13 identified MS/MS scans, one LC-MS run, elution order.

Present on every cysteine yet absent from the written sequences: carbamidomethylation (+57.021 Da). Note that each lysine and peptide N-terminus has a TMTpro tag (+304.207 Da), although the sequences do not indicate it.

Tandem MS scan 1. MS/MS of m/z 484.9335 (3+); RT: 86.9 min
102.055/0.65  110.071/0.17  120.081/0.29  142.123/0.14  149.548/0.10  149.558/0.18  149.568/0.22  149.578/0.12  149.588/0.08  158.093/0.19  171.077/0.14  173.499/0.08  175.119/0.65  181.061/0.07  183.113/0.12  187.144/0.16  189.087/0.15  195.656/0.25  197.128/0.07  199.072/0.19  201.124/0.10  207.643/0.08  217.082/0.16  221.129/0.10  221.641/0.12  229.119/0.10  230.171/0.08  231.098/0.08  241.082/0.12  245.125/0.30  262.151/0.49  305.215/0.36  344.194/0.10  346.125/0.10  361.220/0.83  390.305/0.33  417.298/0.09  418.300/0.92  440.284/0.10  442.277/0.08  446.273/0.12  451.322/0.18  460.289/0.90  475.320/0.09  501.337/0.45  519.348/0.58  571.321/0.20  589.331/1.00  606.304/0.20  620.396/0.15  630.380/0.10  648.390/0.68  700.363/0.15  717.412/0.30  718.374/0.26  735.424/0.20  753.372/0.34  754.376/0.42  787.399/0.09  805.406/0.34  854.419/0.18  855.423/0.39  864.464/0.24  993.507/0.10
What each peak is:
  175.12 y1+ +R
  262.15 y2+ +S
  361.22 y3+ +V
  460.29 y4+ +V
  589.33 y5+ +E
  718.37 y6+ +E
  805.41 y7+ +S
  418.30 b1+ +I
  519.35 b2+ +T
  648.39 b3+ +E
  735.42 b4+ +S
  864.46 b5+ +E
  993.51 b6+ +E
  158.09 y1-NH3+
  245.13 y2-NH3+
  344.19 y3-NH3+
  442.28 y4-H2O+
  221.64 y4-H2O++
  571.32 y5-H2O+
  700.36 y6-H2O+
  787.40 y7-H2O+
  501.34 b2-H2O+
  630.38 b3-H2O+
  717.41 b4-H2O+
  390.31 a1+
  620.40 a3+
  189.09 internal-ES-CO
  199.07 internal-ES-H2O
  201.12 internal-EV-CO
  217.08 internal-ES
  229.12 internal-EV
  231.10 internal-TE
  346.13 internal-ESE
  102.06 Imm-E
  305.22 whole tag
Sequence: ITESEEVVSR [firm, 99%]
Mass error: -0.4 ppm | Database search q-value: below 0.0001 | Order taken from the database: none

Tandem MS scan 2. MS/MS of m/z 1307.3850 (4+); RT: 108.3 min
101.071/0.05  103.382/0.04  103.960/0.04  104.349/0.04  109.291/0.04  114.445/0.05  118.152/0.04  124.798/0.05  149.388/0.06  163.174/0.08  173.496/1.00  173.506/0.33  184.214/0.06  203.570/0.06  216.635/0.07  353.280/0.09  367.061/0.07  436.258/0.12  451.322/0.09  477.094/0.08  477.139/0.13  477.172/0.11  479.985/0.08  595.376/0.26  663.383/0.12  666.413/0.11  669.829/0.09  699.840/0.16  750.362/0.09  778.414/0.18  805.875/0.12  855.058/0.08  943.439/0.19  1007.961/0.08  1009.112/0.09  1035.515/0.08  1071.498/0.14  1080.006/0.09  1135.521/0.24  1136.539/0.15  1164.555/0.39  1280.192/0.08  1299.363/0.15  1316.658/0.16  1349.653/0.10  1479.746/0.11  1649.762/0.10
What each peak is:
  451.32 y1+ +K
  595.38 y3+ +GS
  666.41 y4+ +A
  436.26 b1+ +M
  663.38 b3+ +QV
  778.41 b4+ +D
  1035.52 b6+ +QE
  1164.56 b7+ +E
  699.84 b9++ +PH
  750.36 b10++ +T
  943.44 b13++ +EEQ
  1071.50 b15++ +QQ
  1135.52 b16++ +Q
  805.88 b11-H2O++
  101.07 Imm-Q
Sequence: MQVDQEEPHTEEQQQQPQTPAENKAESEEMETSQAGSK [good, 90%]
Mass error: +5.5 ppm | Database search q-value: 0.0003 | Order taken from the database: Q2-V3, Q5-E6, P8-H9, E11-Q13, P17-Q34, G36-S37

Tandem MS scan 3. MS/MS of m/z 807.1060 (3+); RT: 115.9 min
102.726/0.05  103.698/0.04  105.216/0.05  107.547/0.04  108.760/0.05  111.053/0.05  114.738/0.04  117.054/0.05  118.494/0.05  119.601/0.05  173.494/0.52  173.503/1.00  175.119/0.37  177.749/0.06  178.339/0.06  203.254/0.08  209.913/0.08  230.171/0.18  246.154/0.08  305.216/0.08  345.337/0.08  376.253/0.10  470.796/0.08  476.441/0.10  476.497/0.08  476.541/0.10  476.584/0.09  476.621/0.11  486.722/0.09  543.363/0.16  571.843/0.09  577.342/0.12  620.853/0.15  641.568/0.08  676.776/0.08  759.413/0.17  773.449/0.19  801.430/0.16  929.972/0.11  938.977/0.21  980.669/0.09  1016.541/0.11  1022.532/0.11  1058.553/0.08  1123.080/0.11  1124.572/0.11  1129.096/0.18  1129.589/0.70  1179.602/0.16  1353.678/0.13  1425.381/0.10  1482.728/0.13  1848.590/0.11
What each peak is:
  175.12 y1+ +R
  246.15 y2+ +A
  543.36 y5+ +LLA
  773.45 y7+ +TE
  1016.54 y9+ +NE
  1179.60 y10+ +Y
  1353.68 y12+ +SS
  1482.73 y13+ +E
  1022.53 y15++ +KE
  376.25 b1+ +A
  577.34 b5++
  620.85 b6++ +S
  759.41 b8++ +YN
  938.98 b11++ +ETE
  1123.08 b15++
  929.97 b11-H2O++
  801.43 parent-NH3+++
  305.22 whole tag
Sequence: AKEESSYNETELLAAR [firm, 99%]
Mass error: +3.1 ppm | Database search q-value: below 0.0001 | Order taken from the database: K2-E3, T10-E11, L12-A14

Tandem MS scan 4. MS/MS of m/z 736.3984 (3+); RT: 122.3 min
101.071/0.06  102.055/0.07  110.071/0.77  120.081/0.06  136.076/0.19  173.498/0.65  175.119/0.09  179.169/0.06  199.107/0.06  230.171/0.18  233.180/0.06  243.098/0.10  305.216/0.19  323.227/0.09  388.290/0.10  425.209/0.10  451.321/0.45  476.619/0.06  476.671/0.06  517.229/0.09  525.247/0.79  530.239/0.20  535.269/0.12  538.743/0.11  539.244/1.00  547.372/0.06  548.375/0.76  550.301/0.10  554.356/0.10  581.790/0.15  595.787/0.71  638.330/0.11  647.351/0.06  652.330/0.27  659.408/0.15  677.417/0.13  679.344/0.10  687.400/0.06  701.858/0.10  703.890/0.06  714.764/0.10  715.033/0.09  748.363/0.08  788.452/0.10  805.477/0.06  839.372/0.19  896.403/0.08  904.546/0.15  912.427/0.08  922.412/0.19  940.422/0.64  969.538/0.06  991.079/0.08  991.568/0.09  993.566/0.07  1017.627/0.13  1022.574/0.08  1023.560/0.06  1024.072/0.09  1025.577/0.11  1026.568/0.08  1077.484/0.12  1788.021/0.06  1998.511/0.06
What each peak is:
  451.32 y1+ +K
  548.38 y2+ +P
  677.42 y3+ +E
  805.48 y4+ +Q
  904.55 y5+ +V
  1017.63 y6+ +I
  550.30 b2+ +MN
  679.34 b3+ +E
  839.37 b4+ +C
  940.42 b5+ +T
  1077.48 b6+ +H
  539.24 b6++
  595.79 b7++ +L
  652.33 b8++ +I
  701.86 b9++ +V
  659.41 y3-H2O+
  788.45 y4-NH3+
  922.41 b5-H2O+
  530.24 b6-H2O++
  912.43 a5+
  101.07 Imm-Q
  102.06 Imm-E
  110.07 Imm-H
  305.22 whole tag
Sequence: MNECTHLIVQEPK [firm, 99%]
Mass error: -0.1 ppm | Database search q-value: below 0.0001 | Order taken from the database: M1-N2

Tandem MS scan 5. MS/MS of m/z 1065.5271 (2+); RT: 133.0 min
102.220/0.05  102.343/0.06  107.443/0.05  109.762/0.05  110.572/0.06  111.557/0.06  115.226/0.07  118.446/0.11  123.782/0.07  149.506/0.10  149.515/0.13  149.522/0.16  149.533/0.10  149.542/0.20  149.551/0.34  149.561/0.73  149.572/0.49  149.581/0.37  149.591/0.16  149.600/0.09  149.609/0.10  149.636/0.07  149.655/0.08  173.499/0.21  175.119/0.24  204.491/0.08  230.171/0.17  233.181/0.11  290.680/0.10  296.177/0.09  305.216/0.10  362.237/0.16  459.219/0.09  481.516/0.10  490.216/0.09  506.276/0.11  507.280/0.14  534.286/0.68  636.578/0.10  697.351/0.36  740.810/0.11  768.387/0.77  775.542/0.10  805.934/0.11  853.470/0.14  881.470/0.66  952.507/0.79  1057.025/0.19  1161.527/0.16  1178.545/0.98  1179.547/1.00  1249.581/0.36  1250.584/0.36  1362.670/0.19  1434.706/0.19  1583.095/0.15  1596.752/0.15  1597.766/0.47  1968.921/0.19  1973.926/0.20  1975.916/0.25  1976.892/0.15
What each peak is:
  175.12 y1+ +R
  506.28 y4+ +MSL
  1178.55 y11+
  1249.58 y12+ +A
  1362.67 y13+ +L
  362.24 b1+ +G
  534.29 b3+ +GD
  697.35 b4+ +Y
  768.39 b5+ +A
  881.47 b6+ +L
  952.51 b7+ +A
  1161.53 y11-NH3+
  853.47 a6+
  305.22 whole tag
  1179.55 y11+ 13C
  1250.58 y12+ 13C
Sequence: GGDYALAPGSQSSEMSLR [good, 90%]
Mass error: +0.6 ppm | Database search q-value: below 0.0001 | Order taken from the database: G2-D3, P8-E14, M15-L17

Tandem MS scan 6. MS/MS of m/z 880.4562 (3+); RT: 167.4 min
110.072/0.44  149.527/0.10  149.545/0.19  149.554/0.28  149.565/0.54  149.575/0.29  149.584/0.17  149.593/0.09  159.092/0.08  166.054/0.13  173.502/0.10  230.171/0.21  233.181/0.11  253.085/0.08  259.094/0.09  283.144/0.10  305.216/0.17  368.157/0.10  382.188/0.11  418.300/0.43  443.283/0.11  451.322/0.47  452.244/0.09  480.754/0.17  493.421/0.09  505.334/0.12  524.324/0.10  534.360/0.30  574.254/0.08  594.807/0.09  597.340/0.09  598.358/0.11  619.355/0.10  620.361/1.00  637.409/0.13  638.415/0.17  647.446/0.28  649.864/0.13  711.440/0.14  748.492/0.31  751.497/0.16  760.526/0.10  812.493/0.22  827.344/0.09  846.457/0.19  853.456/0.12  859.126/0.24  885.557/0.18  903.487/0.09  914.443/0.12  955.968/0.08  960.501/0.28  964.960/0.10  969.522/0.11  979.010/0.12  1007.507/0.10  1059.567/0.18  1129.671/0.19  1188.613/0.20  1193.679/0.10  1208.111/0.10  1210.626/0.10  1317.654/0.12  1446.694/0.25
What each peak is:
  451.32 y1+ +K
  598.36 y2+ +M(+15.99)
  711.44 y3+ +I
  812.49 y4+ +T
  1193.68 y7+ +PFH
  597.34 y7++
  418.30 b1+ +L
  505.33 b2+ +S
  620.36 b3+ +D
  846.46 b5+ +PE
  903.49 b6+ +G
  960.50 b7+ +G
  1059.57 b8+ +V
  1188.61 b9+ +E
  1317.65 b10+ +E
  1446.69 b11+ +E
  914.44 b14++ +PFH
  964.96 b15++ +T
  534.36 y2-CH4SO+
  647.45 y3-CH4SO+
  748.49 y4-CH4SO+
  885.56 y5-CH4SO+
  1129.67 y7-CH4SO+
  955.97 b15-H2O++
  859.13 parent-CH4SO+++
  259.09 internal-EE
  382.19 internal-PFH
  110.07 Imm-H
  305.22 whole tag
Sequence: LSDPEGGVEEEPFHTIM(+15.99)K [firm, 99%]
Mass error: +0.8 ppm | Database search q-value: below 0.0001 | Order taken from the database: P4-E5, P12-H14

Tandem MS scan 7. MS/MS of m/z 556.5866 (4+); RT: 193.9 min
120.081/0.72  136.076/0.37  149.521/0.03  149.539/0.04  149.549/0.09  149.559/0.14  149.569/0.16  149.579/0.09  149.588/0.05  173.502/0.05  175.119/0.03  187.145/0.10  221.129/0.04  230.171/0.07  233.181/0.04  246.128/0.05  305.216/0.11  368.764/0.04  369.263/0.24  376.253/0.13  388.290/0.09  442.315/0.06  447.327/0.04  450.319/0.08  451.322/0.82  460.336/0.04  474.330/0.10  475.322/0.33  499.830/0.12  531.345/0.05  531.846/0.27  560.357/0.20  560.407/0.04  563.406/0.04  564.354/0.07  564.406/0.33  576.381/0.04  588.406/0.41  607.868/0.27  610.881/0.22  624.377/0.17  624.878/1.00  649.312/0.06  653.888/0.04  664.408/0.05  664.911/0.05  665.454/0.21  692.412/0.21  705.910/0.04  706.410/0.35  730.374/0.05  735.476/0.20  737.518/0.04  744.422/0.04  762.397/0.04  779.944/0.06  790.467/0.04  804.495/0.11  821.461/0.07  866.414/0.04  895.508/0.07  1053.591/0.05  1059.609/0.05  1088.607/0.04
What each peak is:
  451.32 y1+ +K
  564.41 y2+ +L
  665.45 y3+ +T
  737.52 b1+ +K
  369.26 b1++
  474.33 b3++ +PL
  531.85 b4++ +D
  560.36 b5++ +G
  624.88 b6++ +E
  706.41 b7++ +Y
  779.94 b8++ +F
  821.46 b9-H2O++
  120.08 Imm-F
  136.08 Imm-Y
  305.22 whole tag
Sequence: KPLDGEYFTLK [firm, 99%]
Mass error: +1.8 ppm | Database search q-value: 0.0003 | Order taken from the database: P2-L3

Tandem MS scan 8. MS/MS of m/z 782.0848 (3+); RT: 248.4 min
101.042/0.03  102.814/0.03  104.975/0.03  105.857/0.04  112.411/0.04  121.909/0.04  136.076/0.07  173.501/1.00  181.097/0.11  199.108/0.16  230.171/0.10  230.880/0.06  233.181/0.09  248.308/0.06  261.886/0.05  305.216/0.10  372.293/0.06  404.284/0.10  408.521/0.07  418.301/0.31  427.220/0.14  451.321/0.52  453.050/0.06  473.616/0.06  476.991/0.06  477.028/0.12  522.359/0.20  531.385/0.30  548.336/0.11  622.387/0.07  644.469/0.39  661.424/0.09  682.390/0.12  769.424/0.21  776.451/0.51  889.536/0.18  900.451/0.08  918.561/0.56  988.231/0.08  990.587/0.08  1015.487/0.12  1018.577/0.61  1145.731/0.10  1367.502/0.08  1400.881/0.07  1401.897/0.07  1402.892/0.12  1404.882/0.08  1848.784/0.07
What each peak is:
  451.32 y1+ +K
  522.36 y2+ +A
  682.39 y3+ +C
  769.42 y4+ +S
  1015.49 y6+ +DM
  404.28 b1+ +V
  548.34 b3+ +SG
  661.42 b4+ +I
  776.45 b5+ +D
  889.54 b6+ +L
  1018.58 b7+ +E
  990.59 a7+
  427.22 internal-PTID
  305.22 whole tag
Sequence: VSGIDLEPTIDMSCAK [firm, 99%]
Mass error: +0.6 ppm | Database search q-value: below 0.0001 | Order taken from the database: S2-G3, P8-I10, D11-M12

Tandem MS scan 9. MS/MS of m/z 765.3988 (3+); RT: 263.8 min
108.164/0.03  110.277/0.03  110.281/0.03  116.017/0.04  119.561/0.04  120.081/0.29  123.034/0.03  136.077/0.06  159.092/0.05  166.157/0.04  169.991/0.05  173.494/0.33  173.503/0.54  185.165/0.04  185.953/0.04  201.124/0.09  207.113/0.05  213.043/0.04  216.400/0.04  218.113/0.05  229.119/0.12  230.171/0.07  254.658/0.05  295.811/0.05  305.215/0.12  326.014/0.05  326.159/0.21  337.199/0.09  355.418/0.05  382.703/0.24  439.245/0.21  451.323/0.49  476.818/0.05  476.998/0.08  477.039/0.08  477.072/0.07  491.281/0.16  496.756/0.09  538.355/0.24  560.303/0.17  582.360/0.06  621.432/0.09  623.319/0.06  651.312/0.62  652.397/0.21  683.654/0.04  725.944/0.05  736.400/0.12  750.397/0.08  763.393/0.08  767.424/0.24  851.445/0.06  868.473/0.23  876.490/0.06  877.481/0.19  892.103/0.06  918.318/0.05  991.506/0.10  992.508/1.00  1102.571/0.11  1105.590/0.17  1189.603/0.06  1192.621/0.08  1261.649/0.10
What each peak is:
  451.32 y1+ +K
  538.36 y2+ +S
  652.40 y3+ +N
  767.42 y4+ +D
  868.47 y5+ +T
  1102.57 y7+ +SF
  1189.60 y8+ +S
  491.28 b2+ +GE
  651.31 b3+ +C
  877.48 b5+ +LL
  992.51 b6+ +D
  1105.59 b7+ +L
  1192.62 b8+ +S
  750.40 y4-NH3+
  851.45 y5-NH3+
  1261.65 b9-H2O+
  623.32 a3+
  201.12 internal-LS
  229.12 internal-LD
  120.08 Imm-F
  305.22 whole tag
Sequence: GECLLDLSSFTDNSK [firm, 99%]
Mass error: -0.5 ppm | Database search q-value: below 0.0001 | Order taken from the database: G1-E2, S9-F10

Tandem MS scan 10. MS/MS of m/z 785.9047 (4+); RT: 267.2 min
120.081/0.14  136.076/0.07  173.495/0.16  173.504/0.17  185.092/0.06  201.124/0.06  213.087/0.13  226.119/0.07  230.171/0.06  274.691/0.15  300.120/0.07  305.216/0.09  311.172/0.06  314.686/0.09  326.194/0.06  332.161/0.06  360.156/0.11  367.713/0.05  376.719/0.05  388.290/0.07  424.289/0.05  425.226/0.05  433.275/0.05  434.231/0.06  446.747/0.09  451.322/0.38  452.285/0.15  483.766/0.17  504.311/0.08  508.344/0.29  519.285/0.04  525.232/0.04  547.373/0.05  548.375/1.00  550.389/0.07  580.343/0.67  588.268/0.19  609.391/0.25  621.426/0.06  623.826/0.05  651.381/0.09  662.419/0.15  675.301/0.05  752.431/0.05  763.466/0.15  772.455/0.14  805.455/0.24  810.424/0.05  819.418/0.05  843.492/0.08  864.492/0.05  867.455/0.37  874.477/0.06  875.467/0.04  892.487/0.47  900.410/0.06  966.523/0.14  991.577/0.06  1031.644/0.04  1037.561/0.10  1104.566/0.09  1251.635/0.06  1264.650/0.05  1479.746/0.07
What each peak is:
  451.32 y1+ +K
  508.34 y2+ +G
  609.39 y3+ +T
  772.46 y4+ +Y
  843.49 y5+ +A
  433.28 b1+ +Q
  504.31 b2+ +A
  651.38 b3+ +F
  752.43 b4+ +T
  867.46 b5+ +D
  966.52 b6+ +V
  1037.56 b7+ +A
  1264.65 b10-H2O+
  120.08 Imm-F
  136.08 Imm-Y
  305.22 whole tag
Sequence: QAFTDVATGSLGQGLGAACGMAYTGK [good, 90%]
Mass error: -1.0 ppm | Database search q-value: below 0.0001 | Order taken from the database: T8-M21
Another precursor seems to contribute: FQPQSPDFLDITNPK, charge 3, m/z 785.77; its peaks: y2+ 548.38, b2+ 580.34, y3+ 662.42, y4+ 763.47, b4+ 805.46, b5+ 892.49, y6+ 991.58, b7+ 1104.57, b8+ 1251.64, b10+ 1479.75

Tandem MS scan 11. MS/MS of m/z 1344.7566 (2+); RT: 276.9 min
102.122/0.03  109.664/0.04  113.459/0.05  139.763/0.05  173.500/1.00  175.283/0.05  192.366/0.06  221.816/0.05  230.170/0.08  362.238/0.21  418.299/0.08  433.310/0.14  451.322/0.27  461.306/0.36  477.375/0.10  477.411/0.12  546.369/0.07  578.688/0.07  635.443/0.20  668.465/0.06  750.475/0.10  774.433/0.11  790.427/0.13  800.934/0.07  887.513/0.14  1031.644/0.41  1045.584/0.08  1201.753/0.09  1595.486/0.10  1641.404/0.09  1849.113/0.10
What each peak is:
  451.32 y1+ +K
  635.44 y3+ +LA
  750.48 y4+ +D
  1031.64 y7+ +PAL
  1201.75 y9+ +GL
  362.24 b1+ +G
  461.31 b2+ +V
  774.43 b5+ +PES
  887.51 b6+ +L
  1045.58 b8+ +AS
  433.31 a2+
Sequence: GVPESLASGEGAGAGLPALDLAK [good, 90%]
Mass error: -0.2 ppm | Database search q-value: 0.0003 | Order taken from the database: P3-S5, A7-S8, G9-A14, G15-L16, P17-L19, L21-A22

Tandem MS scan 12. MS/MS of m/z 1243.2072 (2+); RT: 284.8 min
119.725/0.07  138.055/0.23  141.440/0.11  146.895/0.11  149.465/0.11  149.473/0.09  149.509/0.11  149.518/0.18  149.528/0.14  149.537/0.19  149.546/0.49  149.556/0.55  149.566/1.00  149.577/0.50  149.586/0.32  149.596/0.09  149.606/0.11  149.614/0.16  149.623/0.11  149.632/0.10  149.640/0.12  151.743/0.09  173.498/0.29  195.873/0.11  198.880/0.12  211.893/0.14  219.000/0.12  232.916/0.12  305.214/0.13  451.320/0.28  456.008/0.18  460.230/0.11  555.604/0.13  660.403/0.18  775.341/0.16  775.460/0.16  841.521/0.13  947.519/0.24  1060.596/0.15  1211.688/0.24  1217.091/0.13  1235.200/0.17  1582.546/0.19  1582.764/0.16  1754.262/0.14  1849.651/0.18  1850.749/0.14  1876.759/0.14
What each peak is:
  451.32 y1+ +K
  841.52 y4+ +NIY
  1211.69 y7+ +PLC
  660.40 b4+
  947.52 b7+ +GTE
  1060.60 b8+ +I
  305.21 whole tag
Sequence: ANLGGTEILTPLCNIYK [good, 90%]
Mass error: +3.7 ppm | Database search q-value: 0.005 | Order taken from the database: A1-G4, G5-E7, L9-T10, P11-C13, N14-Y16

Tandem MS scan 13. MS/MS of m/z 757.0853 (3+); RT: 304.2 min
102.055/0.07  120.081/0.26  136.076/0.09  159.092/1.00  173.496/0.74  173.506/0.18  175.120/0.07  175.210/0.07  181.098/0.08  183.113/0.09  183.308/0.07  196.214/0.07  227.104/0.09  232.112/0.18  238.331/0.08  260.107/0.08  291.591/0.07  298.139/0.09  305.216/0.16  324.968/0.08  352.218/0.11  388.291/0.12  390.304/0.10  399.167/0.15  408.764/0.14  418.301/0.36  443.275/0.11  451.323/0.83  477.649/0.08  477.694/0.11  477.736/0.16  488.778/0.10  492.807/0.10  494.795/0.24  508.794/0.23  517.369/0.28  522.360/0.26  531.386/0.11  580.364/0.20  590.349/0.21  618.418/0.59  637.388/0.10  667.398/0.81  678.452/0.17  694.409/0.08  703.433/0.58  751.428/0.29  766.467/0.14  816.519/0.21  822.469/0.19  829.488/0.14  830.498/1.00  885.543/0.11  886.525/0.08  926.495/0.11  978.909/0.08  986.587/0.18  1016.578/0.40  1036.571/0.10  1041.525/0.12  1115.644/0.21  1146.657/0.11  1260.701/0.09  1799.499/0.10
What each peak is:
  451.32 y1+ +K
  580.36 y2+ +E
  667.40 y3+ +S
  766.47 y4+ +V
  926.50 y5+ +C
  1041.53 y6+ +D
  418.30 b1+ +I
  517.37 b2+ +V
  618.42 b3+ +T
  830.50 b5+ +PD
  1016.58 b6+ +W
  1115.64 b7+ +V
  390.30 a1+
  232.11 internal-CV-CO
  260.11 internal-CV
  399.17 internal-PDW
  102.06 Imm-E
  159.09 Imm-W
  305.22 whole tag
Sequence: IVTPDWVLDCVSEK [firm, 99%]
Mass error: +0.9 ppm | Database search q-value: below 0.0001 | Order taken from the database: P4-D5

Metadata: In terms of species, the sample is from Mus musculus. Protein cleavage by trypsin. Tandem mass spectra were obtained on Orbitrap Fusion by means of HCD fragmentation.